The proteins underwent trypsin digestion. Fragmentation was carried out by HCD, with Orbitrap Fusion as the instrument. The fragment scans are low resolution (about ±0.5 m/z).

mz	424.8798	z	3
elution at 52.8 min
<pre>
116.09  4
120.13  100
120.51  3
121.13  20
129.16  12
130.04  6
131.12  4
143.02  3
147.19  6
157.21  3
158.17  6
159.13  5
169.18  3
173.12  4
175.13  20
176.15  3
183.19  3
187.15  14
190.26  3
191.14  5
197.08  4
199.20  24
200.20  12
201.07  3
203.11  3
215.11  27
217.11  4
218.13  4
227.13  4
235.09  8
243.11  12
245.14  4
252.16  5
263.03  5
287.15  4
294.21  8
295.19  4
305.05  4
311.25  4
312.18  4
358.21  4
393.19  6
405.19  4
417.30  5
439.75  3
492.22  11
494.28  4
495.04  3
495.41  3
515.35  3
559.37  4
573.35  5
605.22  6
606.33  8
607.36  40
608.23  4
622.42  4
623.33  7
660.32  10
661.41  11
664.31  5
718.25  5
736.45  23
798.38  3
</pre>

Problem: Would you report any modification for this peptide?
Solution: No modifications to list.

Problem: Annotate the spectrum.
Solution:
175.13  y1
417.30  y3
573.35  y5
660.32  y6
263.03  b2
245.14  b2-H2O
235.09  a2
120.13  F immonium

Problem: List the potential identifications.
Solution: FDVNHSGVLER (confidence 85%); something unlisted (confidence 15%)

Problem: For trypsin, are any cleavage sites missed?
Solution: None were missed.

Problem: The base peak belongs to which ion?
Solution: The identity of the m/z 120.13 peak is F immonium: the immonium ion of phenylalanine.